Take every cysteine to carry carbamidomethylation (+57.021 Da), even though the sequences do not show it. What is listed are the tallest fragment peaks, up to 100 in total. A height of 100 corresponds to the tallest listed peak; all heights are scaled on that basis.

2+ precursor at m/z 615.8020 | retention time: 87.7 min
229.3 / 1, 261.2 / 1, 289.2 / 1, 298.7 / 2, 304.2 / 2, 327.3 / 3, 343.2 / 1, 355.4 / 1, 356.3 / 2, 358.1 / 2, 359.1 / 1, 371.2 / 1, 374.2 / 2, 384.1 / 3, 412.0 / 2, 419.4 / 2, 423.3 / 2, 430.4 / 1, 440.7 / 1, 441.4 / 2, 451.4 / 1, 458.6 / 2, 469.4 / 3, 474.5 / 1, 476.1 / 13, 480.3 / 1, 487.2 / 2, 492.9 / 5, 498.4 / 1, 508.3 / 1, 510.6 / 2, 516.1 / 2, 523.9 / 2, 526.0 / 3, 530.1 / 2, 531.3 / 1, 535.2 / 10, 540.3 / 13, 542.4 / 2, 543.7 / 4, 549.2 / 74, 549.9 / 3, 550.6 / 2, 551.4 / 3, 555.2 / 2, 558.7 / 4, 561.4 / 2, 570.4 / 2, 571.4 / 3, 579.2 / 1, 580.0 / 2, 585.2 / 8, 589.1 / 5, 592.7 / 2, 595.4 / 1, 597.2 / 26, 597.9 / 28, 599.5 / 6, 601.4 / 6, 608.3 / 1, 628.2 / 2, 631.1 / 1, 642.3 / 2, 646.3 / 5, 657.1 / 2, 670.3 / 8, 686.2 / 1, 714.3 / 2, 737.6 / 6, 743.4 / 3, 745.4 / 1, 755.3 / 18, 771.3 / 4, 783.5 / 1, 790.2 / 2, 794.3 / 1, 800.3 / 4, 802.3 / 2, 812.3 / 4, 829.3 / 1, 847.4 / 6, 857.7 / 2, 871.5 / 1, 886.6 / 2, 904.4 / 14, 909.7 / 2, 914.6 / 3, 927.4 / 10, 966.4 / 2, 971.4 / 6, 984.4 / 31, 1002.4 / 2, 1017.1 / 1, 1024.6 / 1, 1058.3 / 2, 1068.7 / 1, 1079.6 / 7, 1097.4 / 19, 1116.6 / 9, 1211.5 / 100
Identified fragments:
y5	476.1
y6 +L	589.1
y7 +G	646.3
y9 +GS	790.2
y10 +G	847.4
y11 +G	904.4
b5	384.1
b8 +GGS	585.2
b10 +GL	755.3
b11 +G	812.3
b12 +D	927.4
b13 +G	984.4
b14 +L	1097.4
y7-H2O	628.2
b6-H2O	423.3
b13-H2O	966.4
Candidate: GVGLGGGSGLGDGLD (0.99)
Elemental formula: C50H83N15O21; Mass error: +0.5 ppm; Cleavages seen: 10 of 14; Termini: one end was not made by the enzyme; Residues whose order the peaks leave open: G1-L4, G7-S8

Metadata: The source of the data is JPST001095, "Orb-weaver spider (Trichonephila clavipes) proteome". The sample material stems from Trichonephila clavipes. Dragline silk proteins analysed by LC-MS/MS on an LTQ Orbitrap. Protein digestion was performed with trypsin. Mass spectrometer: LTQ Orbitrap. Fragment tolerance: 0.5 m/z.